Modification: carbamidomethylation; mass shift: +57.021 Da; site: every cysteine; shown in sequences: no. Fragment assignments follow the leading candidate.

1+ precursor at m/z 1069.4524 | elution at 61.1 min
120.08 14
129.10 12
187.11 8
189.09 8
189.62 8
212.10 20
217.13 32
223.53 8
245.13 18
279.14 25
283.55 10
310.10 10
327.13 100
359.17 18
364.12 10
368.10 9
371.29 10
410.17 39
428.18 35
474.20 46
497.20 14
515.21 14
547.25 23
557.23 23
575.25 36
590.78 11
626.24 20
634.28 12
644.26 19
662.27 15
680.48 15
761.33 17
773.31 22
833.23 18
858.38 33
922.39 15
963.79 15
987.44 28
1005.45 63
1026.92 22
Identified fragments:
- Imm-F, 120.08
- a_2, 217.13
- b_2, 245.13
- y_2, 279.14
- int. PND, 327.13
- b_3, 359.17
- int. SEM[Oxidation], 364.12
- int. PNDT, 428.18
- b_4, 474.20
- int. PNDTS, 515.21
- a_5, 547.25
- b_5-H2O, 557.23
- b_5, 575.25
- a_6, 634.28
- b_6-H2O, 644.26
- b_6, 662.27
- y_7-CH4SO, 761.33
- b_7-H2O, 773.31
- y_8-CH4SO, 858.38
- y_8, 922.39
- parent-CH4SO, 1005.45
Sequences that fit:
1. FPNDTSEM[Oxidation]L (prob. 0.99)
PTMs: oxidation on M8 | Formula: C45H68N10O18S | Precursor mass error: +1.6 ppm | Matched intensity: 67% | Cleavages seen: 7 of 8 | Protein match: Unconventional myosin-VIIb (MYO7B, Q6PIF6) | Residues: 1805-1813 | Precursor neutral mass: 1068.445 Da | Residues the ladder does not order: M8-L9

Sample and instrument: The sample was sourced from Homo sapiens. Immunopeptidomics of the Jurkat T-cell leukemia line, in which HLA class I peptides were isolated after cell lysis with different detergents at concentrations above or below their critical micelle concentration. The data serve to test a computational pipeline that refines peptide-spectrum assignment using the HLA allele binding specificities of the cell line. The samples were not digested with a protease. What were the spectra measured on? Orbitrap Fusion Lumos.